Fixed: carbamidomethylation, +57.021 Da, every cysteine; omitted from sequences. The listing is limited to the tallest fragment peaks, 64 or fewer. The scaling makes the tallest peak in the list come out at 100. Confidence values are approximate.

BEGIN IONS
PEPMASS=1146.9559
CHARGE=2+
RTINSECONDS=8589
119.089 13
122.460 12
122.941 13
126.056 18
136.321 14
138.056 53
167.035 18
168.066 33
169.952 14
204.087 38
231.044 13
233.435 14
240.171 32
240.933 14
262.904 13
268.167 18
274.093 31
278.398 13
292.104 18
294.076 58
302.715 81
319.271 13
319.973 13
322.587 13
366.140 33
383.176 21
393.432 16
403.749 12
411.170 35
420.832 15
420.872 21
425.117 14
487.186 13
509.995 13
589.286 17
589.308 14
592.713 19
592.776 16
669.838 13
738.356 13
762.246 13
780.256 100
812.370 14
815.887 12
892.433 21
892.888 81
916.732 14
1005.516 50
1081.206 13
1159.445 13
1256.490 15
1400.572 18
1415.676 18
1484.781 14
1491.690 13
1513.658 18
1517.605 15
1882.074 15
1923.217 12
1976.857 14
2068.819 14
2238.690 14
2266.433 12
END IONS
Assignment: [-17.0265]-QMS[+79.9663]VPGIFNPHEIPEEMCD 90%
Molecular formula: C95H142N23O35PS3 | Calculated mass: 2291.8938 Da | Bond coverage: 8 of 18 | From protein: Exportin-1 (XPO1, O14980) | Observed mass: 2291.897 Da
Fragment ions:
| m/z | ion |
|---|---|
| 294.08 | y(2) |
| 425.12 | y(3) |
| 780.26 | y(6) |
| 1159.45 | y(9) |
| 1256.49 | y(10) |
| 1517.61 | y(12) |
| 892.89 | y(15)++ |
| 1400.57 | b(12) |
| 1513.66 | b(13) |
| 762.25 | y(6)-H2O |
| 411.17 | b(4)-H3PO4 |
| 1415.68 | b(13)-H3PO4 |
| 268.17 | internal PGI |
| 487.19 | internal PEEM |

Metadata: Sample organism: Homo sapiens. The sample: material: brain tissue, perirhinal cortex; clinical group: Alzheimer's disease (Braak stage III-IV); extract: Fe(III)-IMAC phosphopeptide enrichment. Proteins were proteolysed with trypsin. The instrument in this experiment was Q Exactive HF; ions were fragmented by HCD.